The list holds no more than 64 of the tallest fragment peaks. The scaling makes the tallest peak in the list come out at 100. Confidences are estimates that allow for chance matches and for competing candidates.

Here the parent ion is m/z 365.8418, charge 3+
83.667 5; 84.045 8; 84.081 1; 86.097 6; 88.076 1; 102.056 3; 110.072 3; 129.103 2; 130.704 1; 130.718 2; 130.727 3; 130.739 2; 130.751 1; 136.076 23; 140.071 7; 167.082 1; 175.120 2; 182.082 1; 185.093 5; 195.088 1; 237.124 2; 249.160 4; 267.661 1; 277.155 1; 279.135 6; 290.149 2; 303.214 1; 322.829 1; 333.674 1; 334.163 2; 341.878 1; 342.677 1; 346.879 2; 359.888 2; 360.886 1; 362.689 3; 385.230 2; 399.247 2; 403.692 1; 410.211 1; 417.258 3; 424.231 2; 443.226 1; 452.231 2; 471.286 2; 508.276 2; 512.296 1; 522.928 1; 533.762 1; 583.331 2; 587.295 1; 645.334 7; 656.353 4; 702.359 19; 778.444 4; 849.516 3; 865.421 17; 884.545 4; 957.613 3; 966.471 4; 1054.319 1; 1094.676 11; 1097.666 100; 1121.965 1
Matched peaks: [(182.08, "y1+ +Y"), (279.14, "y2+ +P"), (508.28, "y4+ +KT"), (645.33, "y5+ +H"), (702.36, "y6+ +G"), (865.42, "y7+ +Y"), (966.47, "y8+ +T"), (322.83, "y8+++"), (342.68, "y6-H2O++"), (102.06, "a1+"), (424.23, "internal GHKT"), (84.05, "Imm-E-H2O"), (84.08, "Imm-K-NH3"), (110.07, "Imm-H"), (136.08, "Imm-Y")]
Likeliest peptide: ETYGHKTPY
Estimated probability: 99%
PTMs: none
Formula: C50H70N12O16
Calculated monoisotopic mass: 1094.5033 Da
Precursor error: +0.3 ppm
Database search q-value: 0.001
Organism: Homo sapiens
Precursor neutral mass: 1094.504 Da
Order taken from the database: K6-T7

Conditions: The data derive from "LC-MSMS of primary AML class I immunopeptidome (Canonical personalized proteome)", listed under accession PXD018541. Derived from Homo sapiens. Recorded for this sample: material: xenograft tumor from NSG mouse; clinical group: acute myeloid leukemia; extract: MHC class I peptides. Which protease was used? None; the peptides were measured undigested. The peptides were measured on Q Exactive HF.